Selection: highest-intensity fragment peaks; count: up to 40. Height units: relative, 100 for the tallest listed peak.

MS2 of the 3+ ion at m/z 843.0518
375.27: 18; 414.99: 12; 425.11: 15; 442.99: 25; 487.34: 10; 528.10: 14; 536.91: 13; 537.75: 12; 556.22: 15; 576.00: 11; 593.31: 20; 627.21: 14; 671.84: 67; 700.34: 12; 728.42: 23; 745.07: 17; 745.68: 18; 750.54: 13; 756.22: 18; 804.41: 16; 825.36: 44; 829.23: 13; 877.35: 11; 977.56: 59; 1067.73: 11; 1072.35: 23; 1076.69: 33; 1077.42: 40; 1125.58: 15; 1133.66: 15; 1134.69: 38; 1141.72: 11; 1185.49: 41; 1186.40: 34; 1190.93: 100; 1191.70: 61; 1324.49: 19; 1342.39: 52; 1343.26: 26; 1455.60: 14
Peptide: HNLFEDNMALPSESVS(ph)SLTDLK, about even, 60%; else HNLFEDNMALPSESVSS(ph)LTDLK, less likely, 15%; else HNLFEDNMALPSES(ph)VSSLTDLK, less likely, 10%; else none of these, less likely, 15%
Species: Mus musculus
Observed mass: 2526.134 Da
Assigned peaks (best match):
1190.93  b21++
671.84  y12++
977.56  b18-H3PO4++
1342.39  y12
1185.49  b10
1077.42  b19++
1134.69  b20++
1186.40  b10 M+1
1343.26  y12 M+1
728.42  y13++
1072.35  b9
593.31  b10++
1324.49  y12-H2O
756.22  b6
375.27  y3
1125.58  b20-H2O++
1455.60  y13
829.23  y15++
536.91  b9++
877.35  b16-H3PO4++ or y16-H2O++

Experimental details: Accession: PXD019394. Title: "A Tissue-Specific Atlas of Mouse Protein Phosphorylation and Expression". The sample was taken from Mus musculus. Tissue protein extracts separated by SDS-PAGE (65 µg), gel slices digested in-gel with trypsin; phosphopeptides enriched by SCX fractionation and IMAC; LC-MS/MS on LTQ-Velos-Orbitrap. The peptides come from proteins digested with trypsin. Spectra were acquired by CID fragmentation. Expect fragment mass errors of up to 0.5 m/z.